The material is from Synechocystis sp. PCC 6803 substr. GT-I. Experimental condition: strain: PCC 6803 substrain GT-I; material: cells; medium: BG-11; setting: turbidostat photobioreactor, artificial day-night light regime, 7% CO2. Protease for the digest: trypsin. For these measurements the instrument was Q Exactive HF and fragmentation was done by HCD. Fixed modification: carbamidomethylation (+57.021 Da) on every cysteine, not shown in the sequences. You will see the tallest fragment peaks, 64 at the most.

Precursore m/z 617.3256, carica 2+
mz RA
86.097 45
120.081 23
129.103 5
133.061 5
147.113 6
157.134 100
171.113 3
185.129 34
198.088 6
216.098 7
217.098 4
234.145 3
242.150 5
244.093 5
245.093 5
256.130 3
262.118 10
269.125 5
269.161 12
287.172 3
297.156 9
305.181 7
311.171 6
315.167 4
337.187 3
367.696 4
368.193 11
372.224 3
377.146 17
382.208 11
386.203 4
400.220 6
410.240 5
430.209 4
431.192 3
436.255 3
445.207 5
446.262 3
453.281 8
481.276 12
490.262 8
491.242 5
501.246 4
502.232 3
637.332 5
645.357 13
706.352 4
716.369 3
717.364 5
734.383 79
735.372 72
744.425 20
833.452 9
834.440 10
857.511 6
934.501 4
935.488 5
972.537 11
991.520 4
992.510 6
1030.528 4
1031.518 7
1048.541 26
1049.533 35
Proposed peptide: FNDIVAQEGLK (prob. 99%)
Calculated mass: 1232.6401 Da
Bonds covered: 6 of 10
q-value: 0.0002
Precursor neutral mass: 1232.637 Da
Order taken from the database: F1-N2, A6-Q7, E8-L10
Fragment assignments: y1 +K (147.11) | y4 +EGL (446.26) | y6 +AQ (645.36) | y7 +V (744.43) | y8 +I (857.51) | y9 +D (972.54) | b2 +FN (262.12) | b3 +D (377.15) | y1-H2O (129.10) | b2-NH3 (245.09) | immonium L/I (86.10) | immonium F (120.08)
Probably mixed in: ALGGTVPFGQASK [z=2] - b2 (185.13) | y2 (234.15) | b3 (242.15) | y3 (305.18) | b5 (400.22) | y5 (490.26) | y6 (637.33) | y7 (734.38) | y8 (833.45) | y9 (934.50) | y10 (991.52) | y11 (1048.54)